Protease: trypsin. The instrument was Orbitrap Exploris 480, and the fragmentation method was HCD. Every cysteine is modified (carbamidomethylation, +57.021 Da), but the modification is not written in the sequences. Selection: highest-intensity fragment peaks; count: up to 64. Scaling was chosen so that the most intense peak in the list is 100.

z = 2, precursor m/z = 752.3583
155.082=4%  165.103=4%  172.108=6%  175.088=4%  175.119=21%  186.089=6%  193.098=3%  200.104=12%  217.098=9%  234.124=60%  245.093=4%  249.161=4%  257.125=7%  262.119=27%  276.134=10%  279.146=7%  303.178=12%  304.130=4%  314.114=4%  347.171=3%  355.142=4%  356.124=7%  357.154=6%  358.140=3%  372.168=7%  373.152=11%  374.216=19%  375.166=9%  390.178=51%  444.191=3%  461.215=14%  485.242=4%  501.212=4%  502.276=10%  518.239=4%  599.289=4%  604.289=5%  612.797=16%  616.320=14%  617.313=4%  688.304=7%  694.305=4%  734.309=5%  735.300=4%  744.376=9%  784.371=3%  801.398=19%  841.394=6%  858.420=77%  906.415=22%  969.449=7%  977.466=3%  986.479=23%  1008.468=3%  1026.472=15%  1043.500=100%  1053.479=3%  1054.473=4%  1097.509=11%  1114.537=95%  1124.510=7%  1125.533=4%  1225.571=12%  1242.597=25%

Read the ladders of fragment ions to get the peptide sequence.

Precursor record: m/z 752.3583 | charge 2+ | neutral mass 1502.702 Da.

y ladder, starting at 19.018 for water plus a proton, read from the C-terminus:
y1 175.119: +156.101 = R
y2 303.178: +128.059 = Q
y3 374.216: +71.038 = A
y4 502.276: +128.060 = Q
y5 616.320: +114.044 = N
y6 744.376: +128.056 = Q
y7 801.398: +57.022 = G
y8 858.420: +57.022 = G
y9 986.479: +128.059 = Q
y10 1043.500: +57.021 = G
y11 1114.537: +71.037 = A
y12 1242.597: +128.060 = Q
From: last y ion; to: whole peptide (MH+); difference: 261.11 = a mass that would fit F + N

We read the b series from the N-terminus, starting from a proton (1.007):
b2 262.119: +261.112 = a mass that would fit F + N
b3 390.178: +128.059 = Q
b4 461.215: +71.037 = A
b5 518.239: +57.024 = G

So far the sequence reads (261.112 Da)QAGQGGQNQAQR, with masses in place of the unread parts.

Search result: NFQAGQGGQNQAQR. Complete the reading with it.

Gap 261.112 -> NF (261.111)
Calculated mass 1502.697 Da; observed 1502.702 Da.

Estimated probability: 99%
Marked peaks: 1043.50 (y10) | 1114.54 (y11) | 858.42 (y8) | 234.12 (a2) | 390.18 (b3) | 262.12 (b2) | 1242.60 (y12) | 986.48 (y9) | 175.12 (y1) | 801.40 (y7) | 374.22 (y3) | 1026.47 (y10-NH3) | 616.32 (y5) | 461.22 (b4) | 1225.57 (y12-NH3) | 303.18 (y2) | 200.10 (internal-QA) | 373.15 (b3-NH3) | 1097.51 (y11-NH3) | 502.28 (y4) | 276.13 (internal-FQ) | 744.38 (y6) | 257.13 (internal-QAG) | 372.17 (b3-H2O) | 969.45 (y9-NH3) | 841.39 (y8-NH3) | 172.11 (internal-QA-CO) | 186.09 (internal-GQ) | 357.15 (internal-GGQN) | 599.29 (y5-NH3) | 518.24 (b5) | 245.09 (b2-NH3) | 501.21 (b5-NH3) | 784.37 (y7-NH3) | 444.19 (b4-NH3) | 347.17 (internal-FQA)